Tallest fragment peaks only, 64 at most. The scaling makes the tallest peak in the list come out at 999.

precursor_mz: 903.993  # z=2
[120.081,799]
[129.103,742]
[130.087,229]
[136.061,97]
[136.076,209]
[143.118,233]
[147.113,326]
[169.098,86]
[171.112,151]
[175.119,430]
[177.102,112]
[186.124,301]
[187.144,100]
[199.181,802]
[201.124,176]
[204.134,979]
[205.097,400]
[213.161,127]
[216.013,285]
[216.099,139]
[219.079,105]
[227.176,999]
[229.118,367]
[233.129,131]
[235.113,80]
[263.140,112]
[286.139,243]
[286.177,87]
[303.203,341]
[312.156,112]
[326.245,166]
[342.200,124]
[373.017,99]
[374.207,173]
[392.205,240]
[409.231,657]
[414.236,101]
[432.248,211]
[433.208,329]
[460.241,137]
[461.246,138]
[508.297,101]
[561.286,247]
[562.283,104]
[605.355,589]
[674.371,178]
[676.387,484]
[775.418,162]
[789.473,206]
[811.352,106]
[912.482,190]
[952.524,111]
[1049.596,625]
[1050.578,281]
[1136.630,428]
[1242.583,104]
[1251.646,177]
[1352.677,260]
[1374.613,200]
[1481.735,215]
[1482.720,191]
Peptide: ILVETDSPYLAPVPHR
Conf.: 0.99
Modified residues: none
Elemental formula: C83H131N21O24
Calculated mass: 1805.9676 Da
Cleavages seen: 13 of 15
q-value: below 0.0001
Protein: Deoxyribonuclease (PMI0868, B4ETD6)
Location: 200-215
Protein's organism: Proteus mirabilis
Fragment assignments:
- Imm-Y, 136.076
- int(AP), 169.098
- y1, 175.119
- a2, 199.181
- int(VE-CO), 201.124
- int(LV), 213.161
- b2, 227.176
- int(VE), 229.118
- b3, 326.245
- int(LVE), 342.200
- int(PYL), 374.207
- y3-NH3, 392.205
- y3, 409.231
- y4, 508.297
- y5, 605.355
- y6, 676.387
- y7, 789.473
- y8, 952.524
- y9, 1049.596
- y10, 1136.630
- y11, 1251.646
- y12, 1352.677
- y13, 1481.735
Apparently also in the isolation window: FGIDMNTDHTLEEVGK, 2+, precursor 903.42. Ions: y1 147.113, y2 204.134, b2 205.097, y3 303.203, y4 432.248, b4 433.208, y5 561.286, y6 674.371, y7 775.418, y8 912.482

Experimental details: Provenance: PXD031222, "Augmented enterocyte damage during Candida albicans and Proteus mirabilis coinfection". Species in the dataset: Candida albicans and Proteus mirabilis HI4320. Conditions of this sample: strain: HI4320; medium: KBM cell culture medium; treatment: none (unconditioned medium); time: 5 h. The protease used was trypsin. The mass spectrometer used for acquisition was Q Exactive HF.